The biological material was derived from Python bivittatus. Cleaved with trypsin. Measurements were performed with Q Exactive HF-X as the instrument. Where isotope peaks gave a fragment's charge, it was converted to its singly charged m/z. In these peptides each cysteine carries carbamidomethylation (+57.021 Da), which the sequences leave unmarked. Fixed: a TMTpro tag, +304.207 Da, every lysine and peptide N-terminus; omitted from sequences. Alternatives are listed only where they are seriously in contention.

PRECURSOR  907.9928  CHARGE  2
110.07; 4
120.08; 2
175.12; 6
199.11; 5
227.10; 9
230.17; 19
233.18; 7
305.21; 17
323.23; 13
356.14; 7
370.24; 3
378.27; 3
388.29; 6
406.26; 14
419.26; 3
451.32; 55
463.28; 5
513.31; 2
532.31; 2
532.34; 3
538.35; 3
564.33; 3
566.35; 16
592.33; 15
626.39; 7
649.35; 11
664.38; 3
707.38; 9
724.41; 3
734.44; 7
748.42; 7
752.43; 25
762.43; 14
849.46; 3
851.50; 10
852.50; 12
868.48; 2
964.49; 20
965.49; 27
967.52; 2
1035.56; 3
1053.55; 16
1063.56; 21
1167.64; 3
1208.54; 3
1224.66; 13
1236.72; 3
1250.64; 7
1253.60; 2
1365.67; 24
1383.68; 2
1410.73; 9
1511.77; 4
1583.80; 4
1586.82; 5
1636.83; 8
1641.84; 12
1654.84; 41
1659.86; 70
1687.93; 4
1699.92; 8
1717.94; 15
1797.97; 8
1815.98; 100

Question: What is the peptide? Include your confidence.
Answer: TGEGISDVWDK (confidence 99%)

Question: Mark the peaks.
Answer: {"tag ion": 305.21, "a1": 378.27, "b1": 406.26, "y1": 451.32, "b2": 463.28, "a3": 564.33, "y2": 566.35, "b3": 592.33, "b4": 649.35, "a5": 734.44, "y3": 752.43, "b5": 762.43, "b6": 849.46, "y4": 851.50, "b7": 964.49, "y6": 1053.55, "b8": 1063.56}

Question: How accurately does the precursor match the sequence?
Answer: m/z (calc) = 907.9926; error = +0.2 ppm.